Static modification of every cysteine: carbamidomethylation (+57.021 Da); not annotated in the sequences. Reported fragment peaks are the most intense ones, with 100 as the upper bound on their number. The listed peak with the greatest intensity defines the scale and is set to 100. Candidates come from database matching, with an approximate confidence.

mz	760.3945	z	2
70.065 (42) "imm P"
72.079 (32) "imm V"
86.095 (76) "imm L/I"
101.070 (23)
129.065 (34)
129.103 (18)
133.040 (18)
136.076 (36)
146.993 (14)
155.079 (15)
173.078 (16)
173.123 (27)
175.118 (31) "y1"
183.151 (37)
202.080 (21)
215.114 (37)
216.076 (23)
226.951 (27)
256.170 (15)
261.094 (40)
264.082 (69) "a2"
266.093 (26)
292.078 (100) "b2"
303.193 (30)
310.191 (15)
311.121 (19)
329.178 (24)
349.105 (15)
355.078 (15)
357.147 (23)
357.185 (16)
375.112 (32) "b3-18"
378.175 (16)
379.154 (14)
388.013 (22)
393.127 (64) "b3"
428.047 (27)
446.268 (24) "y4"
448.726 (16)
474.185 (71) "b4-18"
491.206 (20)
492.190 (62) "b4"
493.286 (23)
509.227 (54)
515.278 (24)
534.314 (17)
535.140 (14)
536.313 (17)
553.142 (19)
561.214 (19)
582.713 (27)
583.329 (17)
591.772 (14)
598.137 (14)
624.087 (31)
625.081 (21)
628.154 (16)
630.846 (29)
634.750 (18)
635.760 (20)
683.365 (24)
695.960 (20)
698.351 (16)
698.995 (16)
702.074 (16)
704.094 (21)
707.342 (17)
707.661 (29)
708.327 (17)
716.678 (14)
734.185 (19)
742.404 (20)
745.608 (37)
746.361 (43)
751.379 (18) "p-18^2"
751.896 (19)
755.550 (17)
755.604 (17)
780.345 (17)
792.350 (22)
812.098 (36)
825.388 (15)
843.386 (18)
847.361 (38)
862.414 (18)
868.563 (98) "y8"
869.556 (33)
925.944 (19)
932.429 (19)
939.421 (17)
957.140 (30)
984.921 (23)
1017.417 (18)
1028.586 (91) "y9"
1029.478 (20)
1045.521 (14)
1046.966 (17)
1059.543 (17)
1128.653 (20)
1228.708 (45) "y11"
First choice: CMTVCPVLISALR
Confidence: 0.99
Chemical formula: C64H114N18O18S3; Bonds covered: 6 of 12; Protein: Photosynthetic protein synthase I (HFX_1248, I3R401); Protein positions: 88-100; Organism: Haloferax mediterranei; Peptide ends: one end was not made by the enzyme; Order taken from the database: C1-M2, P6-I9, S10-L12

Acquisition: The sample analysed here came from Haloferax mediterranei ATCC 33500. Proteolytic enzyme: trypsin. Tandem mass spectra were obtained by CID.